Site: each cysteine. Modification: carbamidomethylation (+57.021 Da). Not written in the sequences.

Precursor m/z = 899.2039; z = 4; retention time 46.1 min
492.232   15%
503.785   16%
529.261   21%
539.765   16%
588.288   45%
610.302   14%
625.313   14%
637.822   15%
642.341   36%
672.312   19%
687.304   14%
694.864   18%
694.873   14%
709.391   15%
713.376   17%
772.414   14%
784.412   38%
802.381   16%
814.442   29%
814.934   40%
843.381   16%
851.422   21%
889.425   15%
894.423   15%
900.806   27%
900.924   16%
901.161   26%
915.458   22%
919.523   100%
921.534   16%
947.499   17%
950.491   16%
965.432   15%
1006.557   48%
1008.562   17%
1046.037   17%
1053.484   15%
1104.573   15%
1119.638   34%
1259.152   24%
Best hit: ITEANIAAMYPVIADEYTPFYTLSPLQASYIK
Probability: 0.90
Mods: none
Molecular formula: C168H253N35O50S
Calculated mass: 3592.8051 Da
Error: -5.2 ppm
Bonds covered: 10 of 31
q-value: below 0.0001
Observed mass: 3592.786 Da
Peak labels:
* 503.785 = y9++
* 529.261 = b5
* 625.313 = b6-NH3
* 642.341 = b6
* 709.391 = y6
* 713.376 = b7
* 784.412 = b8
* 814.442 = y14++
* 915.458 = b9
* 919.523 = y8
* 1006.557 = y9
* 1119.638 = y10

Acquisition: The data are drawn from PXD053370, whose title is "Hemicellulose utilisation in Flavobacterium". Organism(s): Flavobacterium sp. F52. Recorded for this sample: strain: DSM2064 (UW101); material: whole cells; medium: minimal A medium with xyloglucan. Digest: trypsin. These spectra were measured on Orbitrap Fusion.